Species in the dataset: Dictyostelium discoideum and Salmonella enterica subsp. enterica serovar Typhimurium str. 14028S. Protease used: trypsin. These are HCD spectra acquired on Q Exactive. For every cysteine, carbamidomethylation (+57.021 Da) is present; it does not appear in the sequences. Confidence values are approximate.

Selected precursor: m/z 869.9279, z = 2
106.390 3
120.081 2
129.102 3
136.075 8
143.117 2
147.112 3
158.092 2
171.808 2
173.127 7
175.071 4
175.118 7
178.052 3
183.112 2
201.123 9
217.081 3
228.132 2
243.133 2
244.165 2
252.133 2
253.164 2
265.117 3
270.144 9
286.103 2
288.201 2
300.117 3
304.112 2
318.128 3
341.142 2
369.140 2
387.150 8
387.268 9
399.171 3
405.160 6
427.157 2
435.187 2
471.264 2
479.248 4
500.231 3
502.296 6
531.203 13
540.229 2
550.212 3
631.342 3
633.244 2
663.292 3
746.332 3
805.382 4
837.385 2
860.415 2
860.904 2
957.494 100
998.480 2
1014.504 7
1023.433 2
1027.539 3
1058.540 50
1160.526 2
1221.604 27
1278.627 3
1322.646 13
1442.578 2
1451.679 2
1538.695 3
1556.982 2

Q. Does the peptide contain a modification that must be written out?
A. No.

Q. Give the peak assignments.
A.
- y1 +R, 175.118
- y2 +L, 288.201
- y3 +V, 387.268
- y4 +D, 502.296
- y5 +E, 631.342
- y8 +PTQ, 957.494
- y8²⁺, 479.248
- y9 +T, 1058.540
- y10 +Y, 1221.604
- y11 +T, 1322.646
- y12 +E, 1451.679
- b2 +IS, 201.123
- y1-NH3, 158.092
- b2-H2O, 183.112
- b3-H2O, 270.144
- b5-H2O, 500.231
- b6-H2O, 663.292
- a2, 173.127
- int(SS), 175.071
- int(SE), 217.081
- int(TY), 265.117
- int(SSE-H2O), 286.103
- int(SET-H2O), 300.117
- int(SSE), 304.112
- int(SET), 318.128
- int(SSET), 405.160
- Imm-Y, 136.075

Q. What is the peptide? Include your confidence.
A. ISSETYTPTQEDVLR (high, 99%)

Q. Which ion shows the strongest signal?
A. m/z 957.494 is labelled y8, which refers to the last 8 residues (PTQEDVLR), charge 1+.

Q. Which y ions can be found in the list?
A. y1, y2, y3, y4, y5, y8, y9, y10, y11 and y12.